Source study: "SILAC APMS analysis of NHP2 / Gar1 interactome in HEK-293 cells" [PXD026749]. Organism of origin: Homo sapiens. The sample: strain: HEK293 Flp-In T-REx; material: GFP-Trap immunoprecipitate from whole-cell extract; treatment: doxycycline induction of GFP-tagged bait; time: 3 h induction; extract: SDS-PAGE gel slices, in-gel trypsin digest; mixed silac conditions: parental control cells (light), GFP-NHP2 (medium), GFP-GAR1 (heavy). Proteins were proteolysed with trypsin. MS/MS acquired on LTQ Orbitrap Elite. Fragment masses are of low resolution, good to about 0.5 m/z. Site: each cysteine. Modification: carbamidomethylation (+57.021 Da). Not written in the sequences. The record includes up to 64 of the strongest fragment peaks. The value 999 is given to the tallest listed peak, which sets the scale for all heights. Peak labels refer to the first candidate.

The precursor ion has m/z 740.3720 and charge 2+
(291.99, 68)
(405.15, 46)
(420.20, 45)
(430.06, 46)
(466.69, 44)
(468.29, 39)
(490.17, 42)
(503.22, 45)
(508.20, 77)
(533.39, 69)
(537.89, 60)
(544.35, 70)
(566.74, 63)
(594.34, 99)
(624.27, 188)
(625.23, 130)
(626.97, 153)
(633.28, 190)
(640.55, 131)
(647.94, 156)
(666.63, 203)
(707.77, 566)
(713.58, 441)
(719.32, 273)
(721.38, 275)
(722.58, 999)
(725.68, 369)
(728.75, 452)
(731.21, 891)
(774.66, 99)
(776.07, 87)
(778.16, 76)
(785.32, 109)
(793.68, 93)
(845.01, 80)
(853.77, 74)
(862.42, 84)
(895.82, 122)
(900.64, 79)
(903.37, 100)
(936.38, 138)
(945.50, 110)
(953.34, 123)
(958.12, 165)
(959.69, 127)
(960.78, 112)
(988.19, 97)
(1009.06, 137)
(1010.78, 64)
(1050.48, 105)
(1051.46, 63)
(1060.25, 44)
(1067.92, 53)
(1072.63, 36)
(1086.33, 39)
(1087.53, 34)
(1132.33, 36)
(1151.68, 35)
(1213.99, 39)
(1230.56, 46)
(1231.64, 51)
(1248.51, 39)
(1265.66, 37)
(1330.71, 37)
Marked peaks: 420.20 y4, 936.38 y8, 1050.48 y9, 1151.68 y10, 1265.66 y11, 633.28 y11++, 430.06 b4, 544.35 b5, 1060.25 b9, 1230.56 b11, 1248.51 y11-NH3, 624.27 y11-H2O++, 731.21 p-H2O++, 1051.46 y9 isotope
Likeliest peptide: DVNTNSENWAVVK(+4) (0.98)
Chemical formula: C63H94[2H]4N18O23
Calculated mass: 1478.7303 Da
Error: -0.6 ppm
Share of listed intensity explained: 22%
Bond coverage: 6 of 12
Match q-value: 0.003
From protein: 3'-5' RNA helicase YTHDC2 (YTHDC2, Q9H6S0)
Position in protein: 960-972
Precursor neutral mass: 1478.729 Da